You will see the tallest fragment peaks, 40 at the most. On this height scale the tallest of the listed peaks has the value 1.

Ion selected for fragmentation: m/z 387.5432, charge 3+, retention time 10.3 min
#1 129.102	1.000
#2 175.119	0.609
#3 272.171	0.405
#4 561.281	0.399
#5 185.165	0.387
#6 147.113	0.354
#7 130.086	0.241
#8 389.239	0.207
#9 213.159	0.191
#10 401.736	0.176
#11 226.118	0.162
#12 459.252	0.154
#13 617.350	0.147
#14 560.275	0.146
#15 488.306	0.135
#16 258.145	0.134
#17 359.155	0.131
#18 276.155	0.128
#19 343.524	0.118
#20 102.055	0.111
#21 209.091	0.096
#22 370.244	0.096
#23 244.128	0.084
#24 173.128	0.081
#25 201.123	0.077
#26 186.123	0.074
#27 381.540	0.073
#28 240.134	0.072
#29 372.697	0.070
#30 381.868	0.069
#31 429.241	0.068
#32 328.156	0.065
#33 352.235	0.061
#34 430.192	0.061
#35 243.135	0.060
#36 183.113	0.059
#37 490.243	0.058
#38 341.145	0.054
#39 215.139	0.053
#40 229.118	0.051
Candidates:
1. DKDGKEVLEK (prob. 0.99)
PTMs: none | Molecular formula: C49H85N13O19 | Precursor mass error: -0.6 ppm | Intensity explained: 52% | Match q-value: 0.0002 | Residues whose order the peaks leave open: D1-K2, G4-K5
Annotation: 102.055 = imm E, 129.102 = y1-18, 130.086 = y1-17, 147.113 = y1, 226.118 = b2-18, 244.128 = b2, 258.145 = y2-18, 276.155 = y2, 328.156 = b6-18(2+), 341.145 = b3-18, 359.155 = b3, 381.540 = precursor-18(3+), 381.868 = precursor-17(3+), 389.239 = y3, 401.736 = y7(2+), 430.192 = DGKE internal, 459.252 = y8(2+), 488.306 = y4, 617.350 = y5

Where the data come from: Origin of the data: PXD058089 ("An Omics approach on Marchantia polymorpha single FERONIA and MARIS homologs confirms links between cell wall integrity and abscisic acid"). Species of origin: Marchantia polymorpha. Recorded for this sample: run type: fraction series; material: thallus with rhizoids; pooled conditions: Tak-1, Tak-2, Mpfer-1, Mpmri-1; extract: strong cation exchange fractionation; fraction: SCX fraction 6. The protein sample was treated with trypsin for digestion. Acquisition: HCD on Q Exactive Plus.